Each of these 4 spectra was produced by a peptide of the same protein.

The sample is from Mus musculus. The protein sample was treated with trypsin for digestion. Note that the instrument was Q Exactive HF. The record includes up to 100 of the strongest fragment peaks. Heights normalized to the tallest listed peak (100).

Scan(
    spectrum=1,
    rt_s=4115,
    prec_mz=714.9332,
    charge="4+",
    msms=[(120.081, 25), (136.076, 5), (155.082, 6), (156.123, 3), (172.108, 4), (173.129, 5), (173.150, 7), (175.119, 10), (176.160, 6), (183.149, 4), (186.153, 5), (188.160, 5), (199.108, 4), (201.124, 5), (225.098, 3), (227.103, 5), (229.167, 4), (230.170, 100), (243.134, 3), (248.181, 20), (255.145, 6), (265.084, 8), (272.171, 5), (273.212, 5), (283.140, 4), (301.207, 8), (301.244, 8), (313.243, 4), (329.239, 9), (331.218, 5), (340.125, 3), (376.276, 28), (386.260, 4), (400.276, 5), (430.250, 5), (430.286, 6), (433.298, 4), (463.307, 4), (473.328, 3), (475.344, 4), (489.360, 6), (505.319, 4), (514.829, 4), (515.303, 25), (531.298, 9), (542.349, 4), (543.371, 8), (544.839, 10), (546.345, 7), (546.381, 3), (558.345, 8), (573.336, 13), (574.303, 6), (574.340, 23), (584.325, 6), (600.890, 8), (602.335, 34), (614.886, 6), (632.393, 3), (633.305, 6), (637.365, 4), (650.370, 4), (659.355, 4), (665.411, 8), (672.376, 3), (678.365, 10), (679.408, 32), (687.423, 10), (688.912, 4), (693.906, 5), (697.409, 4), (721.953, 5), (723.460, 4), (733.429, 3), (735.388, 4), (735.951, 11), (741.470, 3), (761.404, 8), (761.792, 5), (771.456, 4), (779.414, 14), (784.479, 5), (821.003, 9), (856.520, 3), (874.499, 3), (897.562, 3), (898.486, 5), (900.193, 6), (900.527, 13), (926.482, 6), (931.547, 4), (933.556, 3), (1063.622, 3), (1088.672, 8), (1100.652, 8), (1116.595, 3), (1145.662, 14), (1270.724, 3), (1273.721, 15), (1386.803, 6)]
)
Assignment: (ac)-SSK(tmt)PK(tmt)SLEIIGAPFSK(tmt)GQPR [90%]
Peak assignments:
230.170 intact tag
679.408 b8^2
120.081 imm. F
574.340 b3
1273.721 y10
1145.662 y8
573.336 y8^2
735.951 b9^2
687.423 int(K(tmt)SLE)
175.119 y1
821.003 b11^2
558.345 b6^2
546.345 a3
255.145 y2-NH3
614.886 b7^2
1386.803 y11
693.906 y11^2
784.479 int(PK(tmt)SLE)
272.171 y2
761.792 y17^3
542.349 int(SK(tmt)P)
637.365 y10^2
514.829 b5^2
283.140 int(GQP)
856.520 b12^2
897.562 int(PK(tmt)SLEI)
874.499 int(PFSK(tmt)GQ)

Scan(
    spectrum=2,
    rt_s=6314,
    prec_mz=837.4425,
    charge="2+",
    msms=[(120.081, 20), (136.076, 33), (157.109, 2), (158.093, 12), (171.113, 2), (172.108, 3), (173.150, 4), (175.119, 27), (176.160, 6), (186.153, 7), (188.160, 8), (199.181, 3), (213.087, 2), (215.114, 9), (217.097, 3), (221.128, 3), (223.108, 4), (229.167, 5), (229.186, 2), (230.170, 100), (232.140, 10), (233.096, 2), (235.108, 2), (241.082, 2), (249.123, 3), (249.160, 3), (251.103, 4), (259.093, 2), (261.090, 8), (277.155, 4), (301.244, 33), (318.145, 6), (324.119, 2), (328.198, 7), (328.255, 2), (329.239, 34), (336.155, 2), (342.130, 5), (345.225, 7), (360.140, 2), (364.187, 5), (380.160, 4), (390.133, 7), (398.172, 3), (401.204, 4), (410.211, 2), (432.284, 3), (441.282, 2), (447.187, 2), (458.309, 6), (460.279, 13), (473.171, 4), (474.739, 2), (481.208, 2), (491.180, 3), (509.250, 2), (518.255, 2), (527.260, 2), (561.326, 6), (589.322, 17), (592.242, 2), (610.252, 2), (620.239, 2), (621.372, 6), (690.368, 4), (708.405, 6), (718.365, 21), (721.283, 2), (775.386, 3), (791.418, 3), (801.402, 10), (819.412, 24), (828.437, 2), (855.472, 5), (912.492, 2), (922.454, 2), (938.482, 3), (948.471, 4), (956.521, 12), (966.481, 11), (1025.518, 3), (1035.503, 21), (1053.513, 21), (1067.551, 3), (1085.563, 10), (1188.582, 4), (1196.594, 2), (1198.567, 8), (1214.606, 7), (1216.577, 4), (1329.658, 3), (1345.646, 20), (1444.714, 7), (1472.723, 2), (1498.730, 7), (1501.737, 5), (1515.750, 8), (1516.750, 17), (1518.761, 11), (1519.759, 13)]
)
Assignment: (tmt)-VMEETFSYLLGR [99%]
Peak assignments:
230.170 intact tag
329.239 b1
136.076 imm. Y
301.244 a1
175.119 y1
819.412 b5
1035.503 b7-H2O
718.365 b4
1053.513 b7
1345.646 y11
120.081 imm. F
589.322 b3
460.279 b2
158.093 y1-NH3
956.521 y8
966.481 b6
1085.563 y9
801.402 b5-H2O
232.140 y2
215.114 y2-NH3
1198.567 b8-H2O
261.090 int(ME)
1214.606 y10
345.225 y3
328.198 y3-NH3
390.133 int(MEE)
458.309 y4
621.372 y5
318.145 int(TFS-H2O)
561.326 a3
708.405 y6
855.472 y7
364.187 int(SYL)
342.130 int(EET-H2O)
251.103 int(SY)
223.108 int(SY-CO)
1188.582 a8
690.368 a4
1216.577 b8
380.160 int(FSY-H2O)
277.155 int(YL)
948.471 b6-H2O
249.123 int(TF)
1025.518 a7
791.418 a5
938.482 a6
217.097 int(FS-H2O)
221.128 int(TF-CO)
491.180 int(MEET)
249.160 int(YL-CO)
432.284 a2
1329.658 b9
1067.551 y9-H2O
398.172 int(FSY)
336.155 int(TFS)
259.093 int(EE)
441.282 y4-NH3
233.096 int(ME-CO)
235.108 int(FS)
171.113 int(LG)
1196.594 y10-H2O
360.140 int(EET)
828.437 precursor-H2O^2
157.109 y1-H2O
241.082 int(EE-H2O)

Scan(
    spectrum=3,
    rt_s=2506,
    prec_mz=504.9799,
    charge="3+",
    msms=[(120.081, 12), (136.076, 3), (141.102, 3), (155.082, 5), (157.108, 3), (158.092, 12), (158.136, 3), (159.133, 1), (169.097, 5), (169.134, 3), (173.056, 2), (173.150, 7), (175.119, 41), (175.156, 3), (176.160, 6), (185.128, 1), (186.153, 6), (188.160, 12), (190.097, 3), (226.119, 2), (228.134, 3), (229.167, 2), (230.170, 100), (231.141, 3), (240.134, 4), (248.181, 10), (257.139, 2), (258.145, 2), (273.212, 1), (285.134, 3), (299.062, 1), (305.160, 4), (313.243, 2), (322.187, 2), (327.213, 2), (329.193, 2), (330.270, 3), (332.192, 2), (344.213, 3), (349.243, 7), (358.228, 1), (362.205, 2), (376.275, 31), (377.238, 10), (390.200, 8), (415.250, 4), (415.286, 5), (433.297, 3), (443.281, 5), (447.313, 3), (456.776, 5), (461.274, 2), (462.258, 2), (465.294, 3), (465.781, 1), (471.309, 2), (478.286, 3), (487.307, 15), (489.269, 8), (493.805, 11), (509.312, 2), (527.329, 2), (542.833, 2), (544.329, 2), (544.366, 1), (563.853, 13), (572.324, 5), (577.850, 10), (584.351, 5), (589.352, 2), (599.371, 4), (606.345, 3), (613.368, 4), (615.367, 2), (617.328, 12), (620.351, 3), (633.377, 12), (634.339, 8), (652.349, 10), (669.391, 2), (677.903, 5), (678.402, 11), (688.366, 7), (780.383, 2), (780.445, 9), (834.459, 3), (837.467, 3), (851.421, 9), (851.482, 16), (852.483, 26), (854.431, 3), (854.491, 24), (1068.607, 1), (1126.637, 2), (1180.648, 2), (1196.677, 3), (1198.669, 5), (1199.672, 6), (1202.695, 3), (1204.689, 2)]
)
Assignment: (tmt)-GGVEK(tmt)GPAALR [99%]
Peak assignments:
230.170 intact tag
175.119 y1
158.092 y1-NH3
493.805 b6^2
577.850 b8^2
456.776 b5-NH3^2
443.281 b3
584.351 y6
415.286 a3
572.324 b4
613.368 b9^2
344.213 b2
465.294 b5^2
157.108 y1-H2O
544.329 a4
527.329 y5
471.309 y7^2

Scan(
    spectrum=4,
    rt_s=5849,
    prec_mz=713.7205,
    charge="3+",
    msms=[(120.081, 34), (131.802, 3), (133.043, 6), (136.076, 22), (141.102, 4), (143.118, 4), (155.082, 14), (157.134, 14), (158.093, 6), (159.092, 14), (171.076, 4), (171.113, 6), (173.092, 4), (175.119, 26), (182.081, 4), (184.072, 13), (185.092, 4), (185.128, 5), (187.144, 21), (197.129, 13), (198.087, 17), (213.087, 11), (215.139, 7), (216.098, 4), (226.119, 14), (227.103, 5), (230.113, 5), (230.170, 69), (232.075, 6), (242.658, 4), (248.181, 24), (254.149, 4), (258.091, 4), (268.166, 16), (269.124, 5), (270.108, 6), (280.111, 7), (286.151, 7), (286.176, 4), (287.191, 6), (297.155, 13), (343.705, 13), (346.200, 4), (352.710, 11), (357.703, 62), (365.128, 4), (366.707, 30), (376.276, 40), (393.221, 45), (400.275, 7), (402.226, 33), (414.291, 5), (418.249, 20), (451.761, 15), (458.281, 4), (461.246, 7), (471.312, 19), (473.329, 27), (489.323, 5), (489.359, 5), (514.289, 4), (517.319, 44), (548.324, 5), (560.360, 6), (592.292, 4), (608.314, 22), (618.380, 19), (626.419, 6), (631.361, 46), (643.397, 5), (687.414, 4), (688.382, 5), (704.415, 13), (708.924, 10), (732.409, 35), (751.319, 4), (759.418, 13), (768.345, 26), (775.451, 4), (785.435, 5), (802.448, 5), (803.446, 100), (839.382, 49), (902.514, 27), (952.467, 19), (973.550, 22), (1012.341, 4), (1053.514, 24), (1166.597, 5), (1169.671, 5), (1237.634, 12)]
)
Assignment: (tmt)-STVNTAVALTLAC(cam)FGTQR [99%]
Peak assignments:
803.446 b6
230.170 intact tag
839.382 y7
631.361 b4
517.319 b3
732.409 b5
120.081 imm. F
902.514 b7
175.119 y1
768.345 y6
1053.514 y9
973.550 b8
608.314 y5
187.144 int(LT-CO)
418.249 b2
952.467 y8
198.087 int(NT-H2O)
268.166 int(ALT-H2O)
157.134 int(AL-CO)
155.082 int(TA-H2O)
704.415 a5
197.129 int(LT-H2O)
1237.634 y11
461.246 y4
286.151 y2-NH3
215.139 int(LT)
171.113 int(AV)
158.093 y1-NH3
133.043 imm. C(cam)
232.075 int(AC(cam))
785.435 b6-H2O
489.323 a3
1169.671 b10-H2O
230.113 int(TQ)
1166.597 y10
185.128 int(AL)
365.128 int(C(cam)FG)
751.319 y6-NH3
286.176 int(ALT)
775.451 a6
216.098 int(NT)
143.118 int(AV-CO)
173.092 int(TA)

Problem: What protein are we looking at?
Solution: Arginase-1 (Arg1, Q61176).

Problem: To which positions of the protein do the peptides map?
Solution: SSKPKSLEIIGAPFSKGQPR (2-21), GGVEKGPAALR (22-32), VMEETFSYLLGR (211-222), STVNTAVALTLACFGTQR (291-308).

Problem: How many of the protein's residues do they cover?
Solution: The sequence coverage is 61 of 323 residues, equal to 19%.